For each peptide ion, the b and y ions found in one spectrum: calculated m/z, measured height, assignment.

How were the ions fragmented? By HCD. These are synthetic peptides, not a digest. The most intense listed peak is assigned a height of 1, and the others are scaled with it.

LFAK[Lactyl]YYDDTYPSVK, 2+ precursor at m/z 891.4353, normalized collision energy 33
147.11/0.33 "y1"
246.18/0.18 "y2"
261.16/0.50 "b2"
332.20/0.13 "b3"
333.21/0.10 "y3"
430.27/1.00 "y4"
694.38/0.16 "y6"
924.43/0.19 "y8"
1087.49/0.26 "y9"
1088.49/0.25 "b8"
1250.56/0.42 "y10"
1450.67/0.18 "y11"
1521.71/0.10 "y12"

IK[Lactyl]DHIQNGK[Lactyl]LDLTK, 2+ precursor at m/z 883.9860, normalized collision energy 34
147.11/0.66 "y1"
248.16/0.92 "y2"
314.21/0.28 "b2"
361.24/0.57 "y3"
429.23/0.36 "b3"
476.27/0.54 "y4"
566.29/1.00 "b4"
589.36/0.22 "y5"
589.81/0.16 "b9(2+)"
669.87/0.20 "y11(2+)"
679.38/0.65 "b5"
703.87/0.16 "b11(2+)"
727.39/0.14 "y12(2+)"
789.47/0.09 "y6"
807.44/0.40 "b6"
827.44/0.26 "y13(2+)"
846.49/0.17 "y7"
921.48/0.22 "b7"
960.54/0.38 "y8"
978.50/0.42 "b8"
1088.59/0.52 "y9"
1178.62/0.44 "b9"
1201.68/0.48 "y10"
1291.70/0.17 "b10"
1338.74/0.14 "y11"
1406.73/0.64 "b11"
1453.76/0.27 "y12"
1519.81/0.10 "b12"

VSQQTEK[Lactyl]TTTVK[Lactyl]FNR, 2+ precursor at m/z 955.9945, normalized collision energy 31
175.12/0.19 "y1"
187.11/0.07 "b2"
289.16/0.27 "y2"
315.17/0.11 "b3"
436.23/0.51 "y3"
443.22/0.17 "b4"
544.27/0.10 "b5"
619.84/0.01 "y9(2+)"
636.35/0.90 "y4"
673.32/0.06 "b6"
735.41/0.23 "y5"
798.92/0.04 "y12(2+)"
836.46/0.38 "y6"
873.43/0.05 "b7"
937.51/0.52 "y7"
974.48/0.02 "b8"
1038.56/1.00 "y8"
1075.53/0.01 "b9"
1176.57/0.01 "b10"
1238.67/0.52 "y9"
1275.64/0.01 "b11"
1367.72/0.37 "y10"
1468.76/0.45 "y11"
1596.82/0.11 "y12"
1724.88/0.01 "y13"

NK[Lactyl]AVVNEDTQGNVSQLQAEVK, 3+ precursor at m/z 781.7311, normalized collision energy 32
147.11/0.64 "y1"
243.14/0.16 "b4(2+)"
246.18/0.16 "y2"
315.17/1.00 "b2"
344.21/0.06 "y6(2+)"
386.20/0.57 "b3"
446.26/0.52 "y4"
485.27/0.81 "b4"
574.32/0.25 "y5"
584.34/0.21 "b5"
586.28/0.22 "b10(2+)"
687.40/0.41 "y6"
698.38/0.23 "b6"
701.37/0.27 "y13(2+)"
721.35/0.60 "b13(2+)"
815.46/0.06 "y7"
827.43/0.06 "b7"
885.44/0.07 "b16(2+)"
902.49/0.50 "y8"
942.45/0.09 "b8"
1001.56/0.22 "y9"
1043.50/0.03 "b9"
1115.61/0.35 "y10"
1172.63/0.05 "y11"
1228.58/0.07 "b11"
1300.69/0.07 "y12"

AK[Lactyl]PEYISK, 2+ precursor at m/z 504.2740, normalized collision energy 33
147.11/1.00 "y1"
234.14/0.10 "y2"
272.16/0.20 "b2"
320.17/0.06 "y5(2+)"
347.23/0.07 "y3"
368.70/0.06 "y6(2+)"
468.76/0.62 "y7(2+)"
510.29/0.11 "y4"
639.33/0.03 "y5"
736.39/0.74 "y6"
774.40/0.02 "b6"

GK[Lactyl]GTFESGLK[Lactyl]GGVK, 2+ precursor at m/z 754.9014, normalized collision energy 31
147.11/0.86 "y1"
246.18/0.04 "y2"
258.14/1.00 "b2"
303.20/0.11 "y3"
315.17/0.52 "b3"
360.22/0.71 "y4"
416.21/0.15 "b4"
418.69/0.02 "b8(2+)"
475.23/0.04 "b9(2+)"
560.34/0.28 "y5"
563.28/0.09 "b5"
626.33/0.01 "y12(2+)"
673.42/0.03 "y6"
692.32/0.01 "b6"
726.39/0.08 "y13(2+)"
730.45/0.21 "y7"
817.48/0.51 "y8"
946.52/0.45 "y9"
949.46/0.04 "b9"
1093.59/0.49 "y10"
1194.64/0.32 "y11"
1206.60/0.01 "b11"
1251.66/0.89 "y12"

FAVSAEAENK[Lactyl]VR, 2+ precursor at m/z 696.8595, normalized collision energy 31
175.12/0.80 "y1"
219.11/1.00 "b2"
274.19/0.88 "y2"
318.18/0.15 "b3"
405.21/0.14 "b4"
474.30/0.01 "y3"
538.27/0.05 "y9(2+)"
560.27/0.01 "b10(2+)"
587.81/0.01 "y10(2+)"
588.35/0.14 "y4"
717.39/0.24 "y5"
788.43/0.46 "y6"
917.47/0.63 "y7"
919.42/0.01 "b9"
988.51/0.39 "y8"
1075.54/0.64 "y9"
1174.61/0.14 "y10"
1245.64/0.05 "y11"

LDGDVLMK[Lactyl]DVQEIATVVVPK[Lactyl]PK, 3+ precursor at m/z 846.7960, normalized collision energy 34
147.11/0.13 "y1"
229.12/0.15 "b2"
244.17/0.27 "y2"
286.14/0.08 "b3"
500.24/0.15 "b5"
541.33/1.00 "y4"
613.32/0.12 "b6"
640.40/0.33 "y5"
708.34/0.07 "b12(2+)"
739.47/0.53 "y6"
744.36/0.08 "b7"
838.54/0.10 "y7"
939.59/0.24 "y8"
1010.62/0.23 "y9"
1059.50/0.17 "b9"
1158.57/0.09 "b10"
1415.67/0.16 "b12"

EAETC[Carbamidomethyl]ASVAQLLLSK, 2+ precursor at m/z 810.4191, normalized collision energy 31
147.11/0.95 "y1"
201.09/0.62 "b2"
234.14/0.96 "y2"
330.13/0.19 "b3"
347.23/0.71 "y3"
431.18/0.06 "b4"
460.31/0.49 "y4"
515.32/0.02 "y10(2+)"
573.40/0.23 "y5"
662.24/0.08 "b6"
701.46/0.20 "y6"
772.49/1.00 "y7"
871.56/0.36 "y8"
958.59/0.84 "y9"
1029.63/0.67 "y10"
1160.53/0.10 "b11"
1189.66/0.29 "y11"
1290.71/0.26 "y12"
1419.75/0.03 "y13"
1473.73/0.07 "b14"

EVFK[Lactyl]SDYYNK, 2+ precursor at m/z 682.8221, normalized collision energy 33
147.11/0.04 "y1"
229.12/1.00 "b2"
332.17/0.01 "b5(2+)"
376.19/0.01 "b3"
424.22/0.01 "y3"
587.28/0.02 "y4"
702.31/0.01 "y5"
789.34/0.01 "y6"

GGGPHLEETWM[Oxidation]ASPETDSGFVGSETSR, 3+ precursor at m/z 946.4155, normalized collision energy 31
175.12/0.33 "y1"
260.14/0.08 "b6(2+)"
262.15/0.07 "y2"
363.20/0.18 "y3"
389.18/0.01 "b8(2+)"
406.18/0.03 "b5"
439.70/0.04 "b9(2+)"
492.24/0.08 "y4"
532.74/0.16 "b10(2+)"
579.27/0.17 "y5"
606.26/0.27 "b11(2+)"
621.78/0.02 "y12(2+)"
636.29/0.95 "y6"
641.78/0.12 "b12(2+)"
648.31/0.19 "b7"
685.30/0.04 "b13(2+)"
734.83/0.63 "y14(2+)"
777.35/0.22 "b8"
778.35/0.15 "y15(2+)"
798.34/0.06 "b15(2+)"
878.40/0.31 "b9"
882.43/0.18 "y8"
887.38/0.01 "y17(2+)"
939.45/0.70 "y9"
1026.49/0.64 "y10"
1064.48/0.40 "b10"
1141.51/0.29 "y11"
1211.52/0.11 "b11"
1242.56/0.17 "y12"
1282.55/0.17 "b12"
1288.55/0.01 "b25(2+)"
1333.59/0.03 "y24(2+)"
1369.58/0.26 "b13"
1371.60/0.24 "y13"
1468.66/1.00 "y14"
1555.69/0.04 "y15"
1626.72/0.09 "y16"

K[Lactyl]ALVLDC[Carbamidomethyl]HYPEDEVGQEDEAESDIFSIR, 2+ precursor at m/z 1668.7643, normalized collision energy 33
175.12/0.25 "y1"
272.16/0.29 "b2"
288.20/0.13 "y2"
375.24/0.15 "y3"
385.24/1.00 "b3"
484.31/0.26 "b4"
522.30/0.22 "y4"
635.39/0.80 "y5"
837.45/0.22 "y7"
1037.53/0.17 "y9"
1166.57/0.41 "y10"
1694.79/0.14 "y15"

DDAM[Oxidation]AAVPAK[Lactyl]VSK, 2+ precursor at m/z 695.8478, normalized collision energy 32
147.11/0.03 "y1"
231.06/0.18 "b2"
234.14/0.13 "y2"
302.10/0.39 "b3"
333.21/0.06 "y3"
351.21/0.01 "y6(2+)"
449.13/0.18 "b4"
520.17/0.17 "b5"
533.33/0.07 "y4"
591.21/0.13 "b6"
604.37/0.03 "y5"
638.33/0.01 "y12(2+)"
690.28/0.06 "b7"
701.42/1.00 "y6"
800.49/0.38 "y7"
858.37/0.01 "b9"
871.52/0.32 "y8"
942.56/0.30 "y9"
1058.48/0.01 "b10"
1160.63/0.01 "y11"

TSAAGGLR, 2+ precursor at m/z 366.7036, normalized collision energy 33
175.12/0.95 "y1"
189.09/0.01 "b2"
288.20/0.04 "y2"
331.16/0.01 "b4"
345.22/1.00 "y3"
402.25/0.39 "y4"
473.28/0.01 "y5"